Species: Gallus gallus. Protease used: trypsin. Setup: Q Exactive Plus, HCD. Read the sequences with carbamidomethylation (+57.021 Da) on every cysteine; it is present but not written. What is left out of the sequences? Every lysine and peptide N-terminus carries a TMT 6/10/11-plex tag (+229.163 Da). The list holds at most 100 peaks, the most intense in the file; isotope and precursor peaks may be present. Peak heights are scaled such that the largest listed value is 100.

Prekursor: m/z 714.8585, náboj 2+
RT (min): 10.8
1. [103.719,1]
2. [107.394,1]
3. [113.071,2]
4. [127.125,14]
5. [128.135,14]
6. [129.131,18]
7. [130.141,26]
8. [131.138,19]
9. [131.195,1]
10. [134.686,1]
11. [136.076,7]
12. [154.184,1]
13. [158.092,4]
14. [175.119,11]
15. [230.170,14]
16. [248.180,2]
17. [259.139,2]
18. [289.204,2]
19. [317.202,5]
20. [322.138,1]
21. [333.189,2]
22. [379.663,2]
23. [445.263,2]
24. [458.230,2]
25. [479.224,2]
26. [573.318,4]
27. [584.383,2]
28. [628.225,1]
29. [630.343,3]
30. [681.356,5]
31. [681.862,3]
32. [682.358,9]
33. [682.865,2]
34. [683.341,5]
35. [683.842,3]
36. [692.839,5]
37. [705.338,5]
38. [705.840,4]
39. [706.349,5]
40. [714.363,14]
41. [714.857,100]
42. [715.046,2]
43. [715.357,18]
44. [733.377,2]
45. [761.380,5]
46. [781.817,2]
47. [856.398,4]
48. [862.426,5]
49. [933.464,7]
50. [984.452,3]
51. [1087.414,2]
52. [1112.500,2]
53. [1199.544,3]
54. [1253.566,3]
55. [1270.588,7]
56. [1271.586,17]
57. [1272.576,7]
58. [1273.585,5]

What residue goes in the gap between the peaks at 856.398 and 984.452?
The two peaks differ by 128.054; this matches glutamine (Q), residue mass 128.059.

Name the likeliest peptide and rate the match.
SQQGMTAYGTR (prob. 0.99)

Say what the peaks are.
175.119 (y1) | 333.189 (y3) | 856.398 (y8) | 984.452 (y9) | 317.202 (b1) | 445.263 (b2) | 573.318 (b3) | 630.343 (b4) | 761.380 (b5) | 862.426 (b6) | 933.464 (b7) | 158.092 (y1-NH3) | 259.139 (y2-NH3) | 479.224 (y4-NH3) | 289.204 (a1) | 714.857 (prec(2+)) | 322.138 (YGT internal) | 136.076 (immonium Y) | 230.170 (tag ion) | 127.125 (reporter ion) | 128.135 (reporter ion) | 129.131 (reporter ion) | 130.141 (reporter ion) | 131.138 (reporter ion) | 715.357 (prec(2+) iso1)

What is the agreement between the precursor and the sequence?
Error in ppm: -0.4 (calculated m/z 714.8588).

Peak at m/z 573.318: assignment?
m/z 573.318 represents b3, namely the first 3 residues (SQQ), charge 1+.